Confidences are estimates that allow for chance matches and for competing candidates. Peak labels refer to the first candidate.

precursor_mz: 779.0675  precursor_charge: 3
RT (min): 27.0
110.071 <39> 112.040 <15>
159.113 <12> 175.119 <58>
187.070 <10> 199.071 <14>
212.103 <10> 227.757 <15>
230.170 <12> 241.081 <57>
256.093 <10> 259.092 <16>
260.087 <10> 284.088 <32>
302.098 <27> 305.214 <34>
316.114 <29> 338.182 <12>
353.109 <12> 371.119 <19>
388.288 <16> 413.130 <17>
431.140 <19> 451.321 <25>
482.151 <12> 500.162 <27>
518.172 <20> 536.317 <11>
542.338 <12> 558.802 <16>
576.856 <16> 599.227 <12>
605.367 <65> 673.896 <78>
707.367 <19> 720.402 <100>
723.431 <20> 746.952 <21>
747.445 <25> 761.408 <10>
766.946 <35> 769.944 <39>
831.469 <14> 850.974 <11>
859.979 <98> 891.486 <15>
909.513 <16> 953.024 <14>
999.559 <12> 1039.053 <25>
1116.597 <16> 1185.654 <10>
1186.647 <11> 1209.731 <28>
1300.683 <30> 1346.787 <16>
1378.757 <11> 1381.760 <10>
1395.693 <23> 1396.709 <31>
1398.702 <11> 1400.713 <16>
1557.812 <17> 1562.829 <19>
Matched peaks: 175.119 is y1 +R | 338.182 is y2 +Y | 536.317 is y4 +VV | 720.402 is y6 +PS | 576.856 is y7++ +K[TMTpro] | 1209.731 is y8 +G | 605.367 is y8++ | 1346.787 is y9 +H | 673.896 is y9++ | 723.431 is y10++ +V | 766.946 is y11++ +S | 831.469 is y12++ +E | 859.979 is y13++ +G | 909.513 is y14++ +V | 953.024 is y15++ +S | 1039.053 is y17++ +GD | 259.092 is b2 +[Acetyl]-SE | 316.114 is b3 +G | 431.140 is b4 +D | 518.172 is b5 +S | 850.974 is y13-H2O++ | 241.081 is b2-H2O | 413.130 is b4-H2O | 500.162 is b5-H2O | 599.227 is b6-H2O | 187.070 is int. EG | 260.087 is int. GDS | 284.088 is int. EGD-H2O | 302.098 is int. EGD | 110.071 is immonium H | 305.214 is cleaved tag
Interpretation: [Acetyl]-SEGDSVGESVHGK[TMTpro]PSVVYR, probability 99%
Mods: acetylation on the N-terminus and a TMTpro tag on K13 | Elemental formula: C94[13C]7H160N26[15N]2O35 | Calculated monoisotopic mass: 2334.1776 Da | Source protein: Protein RER1 (RER1, O15258) | Protein positions: 2-20 | Species: Homo sapiens | Precursor neutral mass: 2334.181 Da | Order not shown by the fragments: S1-E2, P14-S15

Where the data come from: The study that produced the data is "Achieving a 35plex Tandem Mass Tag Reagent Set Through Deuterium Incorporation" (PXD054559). Species: Homo sapiens. Experimental condition: material: cells. Peptides were produced with trypsin as the protease. Fragmentation was carried out by HCD.